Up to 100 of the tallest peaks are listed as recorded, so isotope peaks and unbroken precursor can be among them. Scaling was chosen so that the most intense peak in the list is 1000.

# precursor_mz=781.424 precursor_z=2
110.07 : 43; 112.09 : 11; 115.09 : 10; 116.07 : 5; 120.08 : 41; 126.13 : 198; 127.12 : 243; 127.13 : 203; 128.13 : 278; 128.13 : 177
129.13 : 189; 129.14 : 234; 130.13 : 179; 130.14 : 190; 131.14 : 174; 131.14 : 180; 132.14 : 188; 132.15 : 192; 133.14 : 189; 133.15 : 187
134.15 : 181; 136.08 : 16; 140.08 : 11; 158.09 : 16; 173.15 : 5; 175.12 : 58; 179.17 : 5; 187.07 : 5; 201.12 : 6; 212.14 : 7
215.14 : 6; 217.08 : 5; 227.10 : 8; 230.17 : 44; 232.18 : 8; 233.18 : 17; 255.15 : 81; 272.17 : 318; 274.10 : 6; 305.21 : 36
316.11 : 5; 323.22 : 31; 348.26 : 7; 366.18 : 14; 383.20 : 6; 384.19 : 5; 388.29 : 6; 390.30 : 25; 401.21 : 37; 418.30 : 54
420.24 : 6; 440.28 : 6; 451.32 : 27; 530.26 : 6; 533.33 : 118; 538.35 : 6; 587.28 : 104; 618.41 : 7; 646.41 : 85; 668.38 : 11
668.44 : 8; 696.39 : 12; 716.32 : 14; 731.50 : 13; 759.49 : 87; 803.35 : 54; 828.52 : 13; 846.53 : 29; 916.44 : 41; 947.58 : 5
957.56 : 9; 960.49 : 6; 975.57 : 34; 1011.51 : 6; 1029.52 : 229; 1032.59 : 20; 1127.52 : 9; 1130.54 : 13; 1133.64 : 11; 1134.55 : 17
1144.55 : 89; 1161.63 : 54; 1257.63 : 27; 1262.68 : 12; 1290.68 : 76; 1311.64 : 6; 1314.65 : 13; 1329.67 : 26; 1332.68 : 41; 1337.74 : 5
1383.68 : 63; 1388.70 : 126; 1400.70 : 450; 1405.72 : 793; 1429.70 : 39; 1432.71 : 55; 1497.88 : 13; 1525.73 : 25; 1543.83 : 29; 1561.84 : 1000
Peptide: [TMTpro]-LDLISEGEEPR
ID confidence: confident
Modifications: a TMTpro tag on the N-terminus; Chemical formula: C61[13C]7H113N15[15N]2O24; Intensity explained: 74%; Source protein: Equilibrative nucleoside transporter 1 (Slc29a1, O54698); Position in protein: 250-260; Precursor neutral mass: 1560.833 Da; Order taken from the database: none
Peak annotations:
- 175.12: y(1)
- 272.17: y(2)
- 401.21: y(3)
- 530.26: y(4)
- 587.28: y(5)
- 716.32: y(6)
- 803.35: y(7)
- 916.44: y(8)
- 1029.52: y(9)
- 1144.55: y(10)
- 418.30: b(1)
- 533.33: b(2)
- 646.41: b(3)
- 759.49: b(4)
- 846.53: b(5)
- 975.57: b(6)
- 1032.59: b(7)
- 1161.63: b(8)
- 1290.68: b(9)
- 158.09: y(1)-NH3
- 255.15: y(2)-NH3
- 383.20: y(3)-H2O
- 384.19: y(3)-NH3
- 1011.51: y(9)-H2O
- 1127.52: y(10)-NH3
- 828.52: b(5)-H2O
- 957.56: b(6)-H2O
- 390.30: a(1)
- 618.41: a(3)
- 731.50: a(4)
- 947.58: a(6)
- 1133.64: a(8)
- 1262.68: a(9)
- 1561.84: p
- 274.10: internal SEG
- 316.11: internal EGE
- 112.09: immonium R-NH3
- 305.21: tag ion
- 126.13: reporter
- 127.12: reporter
- 127.13: reporter
- 128.13: reporter
- 128.13: reporter
- 129.13: reporter
- 129.14: reporter
- 130.13: reporter
- 130.14: reporter
- 131.14: reporter
- 131.14: reporter
- 132.14: reporter
- 132.15: reporter
- 133.14: reporter
- 133.15: reporter
- 134.15: reporter

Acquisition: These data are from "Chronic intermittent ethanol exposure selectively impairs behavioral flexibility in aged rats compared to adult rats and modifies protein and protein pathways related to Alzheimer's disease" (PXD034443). Species sampled: Rattus norvegicus. The sample: material: hippocampus; time: young adult (8 weeks old at start); tmt mix: ethanol gavage and water gavage rats; fraction: 16. Enzyme: trypsin. Measured on Q Exactive HF.